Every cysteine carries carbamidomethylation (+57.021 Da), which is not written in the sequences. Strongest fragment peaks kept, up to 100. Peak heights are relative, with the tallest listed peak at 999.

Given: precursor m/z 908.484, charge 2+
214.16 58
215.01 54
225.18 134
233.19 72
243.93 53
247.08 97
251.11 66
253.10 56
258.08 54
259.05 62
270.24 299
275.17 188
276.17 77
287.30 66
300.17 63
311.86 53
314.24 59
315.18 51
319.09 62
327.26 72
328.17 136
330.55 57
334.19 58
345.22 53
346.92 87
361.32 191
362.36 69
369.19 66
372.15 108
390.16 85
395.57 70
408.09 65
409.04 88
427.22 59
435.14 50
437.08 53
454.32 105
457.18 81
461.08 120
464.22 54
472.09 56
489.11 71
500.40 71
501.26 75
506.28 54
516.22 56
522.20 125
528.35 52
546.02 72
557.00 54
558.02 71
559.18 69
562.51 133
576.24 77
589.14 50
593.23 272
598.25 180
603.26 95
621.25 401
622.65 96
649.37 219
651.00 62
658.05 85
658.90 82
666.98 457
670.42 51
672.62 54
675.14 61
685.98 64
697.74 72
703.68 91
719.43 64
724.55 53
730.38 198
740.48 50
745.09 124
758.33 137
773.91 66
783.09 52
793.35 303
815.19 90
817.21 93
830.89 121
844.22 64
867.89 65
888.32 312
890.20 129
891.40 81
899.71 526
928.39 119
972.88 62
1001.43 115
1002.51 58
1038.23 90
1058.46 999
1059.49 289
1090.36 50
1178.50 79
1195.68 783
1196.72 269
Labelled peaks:
m/z 361.32: y2
m/z 489.11: y3
m/z 817.21: y6
m/z 888.32: y7
m/z 1001.43: y8
m/z 1058.46: y9
m/z 1195.68: y10
m/z 598.25: y10++
m/z 666.98: y11++
m/z 270.24: b3
m/z 369.19: b4
m/z 621.25: b6
m/z 758.33: b7
m/z 815.19: b8
m/z 928.39: b9
m/z 472.09: y3-NH3
m/z 1178.50: y10-NH3
m/z 603.26: b6-H2O
m/z 593.23: a6
m/z 730.38: a7
m/z 899.71: prec-H2O++
m/z 1002.51: y8 isotope
m/z 1059.49: y9 isotope
m/z 1196.72: y10 isotope
What it could be:
1. GVLVDHHGIANTLQWR (99%)
Mods: none | Molecular formula: C81H126N26O22 | Monoisotopic mass: 1814.9540 Da | Backbone bonds with an ion: 10 of 15 | Species: Bacillus subtilis | Precursor neutral mass: 1814.953 Da | Order not fixed by the main ion series: G1-L3, N11-L13, W15-R16

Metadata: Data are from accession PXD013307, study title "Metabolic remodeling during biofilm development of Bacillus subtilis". Sample origin: Bacillus subtilis subsp. subtilis NCIB 3610 = ATCC 6051 = DSM 10. Conditions of this sample: strain: NCIB 3610; material: pellicle biofilm cells; time: 32 h. Protease used: trypsin. These are HCD spectra. Low-resolution MS/MS; allow 0.5 m/z on fragment masses.